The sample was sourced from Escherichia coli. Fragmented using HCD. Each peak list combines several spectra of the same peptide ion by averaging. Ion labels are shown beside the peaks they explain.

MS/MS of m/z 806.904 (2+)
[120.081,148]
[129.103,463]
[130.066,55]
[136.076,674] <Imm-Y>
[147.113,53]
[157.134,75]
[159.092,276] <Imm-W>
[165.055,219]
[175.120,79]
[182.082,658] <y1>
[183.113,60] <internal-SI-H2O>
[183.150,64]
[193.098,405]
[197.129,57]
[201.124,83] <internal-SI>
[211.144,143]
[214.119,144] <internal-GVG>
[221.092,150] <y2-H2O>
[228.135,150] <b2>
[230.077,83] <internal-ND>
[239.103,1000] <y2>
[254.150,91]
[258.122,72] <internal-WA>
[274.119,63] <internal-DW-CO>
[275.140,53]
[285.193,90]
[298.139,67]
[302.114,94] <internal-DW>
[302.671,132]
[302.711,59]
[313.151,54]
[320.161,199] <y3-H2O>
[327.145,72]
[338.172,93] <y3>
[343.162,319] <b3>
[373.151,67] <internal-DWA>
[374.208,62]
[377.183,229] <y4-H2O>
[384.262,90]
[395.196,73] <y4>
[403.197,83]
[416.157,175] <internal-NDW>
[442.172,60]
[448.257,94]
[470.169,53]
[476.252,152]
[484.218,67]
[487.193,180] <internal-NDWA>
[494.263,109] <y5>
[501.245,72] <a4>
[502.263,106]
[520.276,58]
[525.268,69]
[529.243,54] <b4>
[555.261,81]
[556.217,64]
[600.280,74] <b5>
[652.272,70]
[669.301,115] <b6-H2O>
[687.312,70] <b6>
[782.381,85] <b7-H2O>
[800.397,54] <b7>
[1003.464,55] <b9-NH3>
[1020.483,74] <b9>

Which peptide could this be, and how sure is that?
1. INDWASIYGVVGVGY (99%)

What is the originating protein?
Outer membrane protein X (ompX, P0A917), residues 96 to 110.

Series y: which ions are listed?
y1, y2, y3, y4 and y5.